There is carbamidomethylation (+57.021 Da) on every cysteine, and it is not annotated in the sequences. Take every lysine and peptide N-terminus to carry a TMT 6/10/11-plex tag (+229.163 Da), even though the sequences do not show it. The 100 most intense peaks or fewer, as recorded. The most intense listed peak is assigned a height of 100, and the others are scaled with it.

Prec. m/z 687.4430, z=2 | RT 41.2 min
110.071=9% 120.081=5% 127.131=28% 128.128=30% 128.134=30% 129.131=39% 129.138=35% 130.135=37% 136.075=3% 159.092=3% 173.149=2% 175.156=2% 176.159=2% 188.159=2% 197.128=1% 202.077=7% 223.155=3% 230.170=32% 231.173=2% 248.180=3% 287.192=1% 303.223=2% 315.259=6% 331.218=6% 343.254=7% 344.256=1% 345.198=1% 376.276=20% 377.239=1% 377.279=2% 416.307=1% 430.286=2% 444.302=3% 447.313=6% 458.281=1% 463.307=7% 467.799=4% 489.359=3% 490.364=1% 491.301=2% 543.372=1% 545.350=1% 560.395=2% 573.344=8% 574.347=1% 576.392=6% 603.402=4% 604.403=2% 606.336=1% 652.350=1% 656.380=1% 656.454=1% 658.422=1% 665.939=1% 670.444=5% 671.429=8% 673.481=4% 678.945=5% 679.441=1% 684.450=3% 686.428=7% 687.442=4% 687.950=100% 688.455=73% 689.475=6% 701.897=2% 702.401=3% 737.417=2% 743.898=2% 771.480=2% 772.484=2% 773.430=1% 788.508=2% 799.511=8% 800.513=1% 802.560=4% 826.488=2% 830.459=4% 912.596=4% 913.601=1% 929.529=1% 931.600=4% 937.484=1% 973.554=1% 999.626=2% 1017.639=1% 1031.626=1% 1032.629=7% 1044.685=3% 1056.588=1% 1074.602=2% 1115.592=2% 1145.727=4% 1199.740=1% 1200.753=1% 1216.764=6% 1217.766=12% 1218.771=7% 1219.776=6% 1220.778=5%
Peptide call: ISLLDNLK
Reliability: confident
Mods: only the fixed ones; Theoretical neutral mass: 1372.8695 Da; Error: +1.4 ppm; Intensity explained: 41%; Bond coverage: 7 of 7; Observed mass: 1372.871 Da; Stretches of unproven order: none
Peak assignments: 127.131 [tag reporter], 128.128 [tag reporter], 128.134 [tag reporter], 129.131 [tag reporter], 129.138 [tag reporter], 130.135 [tag reporter], 230.170 [whole tag], 231.173 [whole tag isotope], 315.259 [a1], 343.254 [b1], 344.256 [b1 isotope], 376.276 [y1], 377.279 [y1 isotope], 430.286 [b2], 489.359 [y2], 490.364 [y2 isotope], 543.372 [b3], 603.402 [y3], 604.403 [y3 isotope], 656.454 [b4], 687.442 [prec²⁺], 771.480 [b5], 1031.626 [y7]

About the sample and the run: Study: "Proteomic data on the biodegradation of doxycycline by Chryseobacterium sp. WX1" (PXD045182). The material is from Chryseobacterium sp. P567. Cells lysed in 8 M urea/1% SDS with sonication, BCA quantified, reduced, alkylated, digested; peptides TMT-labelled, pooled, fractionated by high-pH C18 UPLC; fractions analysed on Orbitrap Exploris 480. Sample details: strain: WX1; material: cells; time: 24 h; medium: doxycycline degradation medium. Digestion: trypsin. Acquisition: HCD on Orbitrap Exploris 480.